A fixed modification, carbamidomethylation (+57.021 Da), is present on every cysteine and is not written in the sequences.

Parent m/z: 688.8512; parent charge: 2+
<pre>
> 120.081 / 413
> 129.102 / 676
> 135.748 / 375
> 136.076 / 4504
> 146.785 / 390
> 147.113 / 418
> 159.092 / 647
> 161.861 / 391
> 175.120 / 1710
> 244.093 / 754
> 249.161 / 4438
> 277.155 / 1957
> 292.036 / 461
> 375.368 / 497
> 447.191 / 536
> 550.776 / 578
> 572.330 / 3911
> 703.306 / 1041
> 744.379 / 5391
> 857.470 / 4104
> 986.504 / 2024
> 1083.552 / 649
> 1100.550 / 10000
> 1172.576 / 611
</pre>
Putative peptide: YLNELGDHFLR
Chance of being right: 99%
Close rivals: none close
Intensity explained: 86%
Order taken from the database: Y1-L2, G6-D7, H8-L10
Labelled peaks: 1100.550: y9, 744.379: y6, 136.076: Y immonium, 249.161: a2, 857.470: y7, 572.330: y4, 986.504: y8, 277.155: b2, 175.120: y1, 244.093: internal-NE, 550.776: y9++, 120.081: F immonium

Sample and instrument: Species in the dataset: Spodoptera frugiperda and Trichoplusia ni. Protease used: trypsin. Note that fragments of known charge are reported as if singly charged.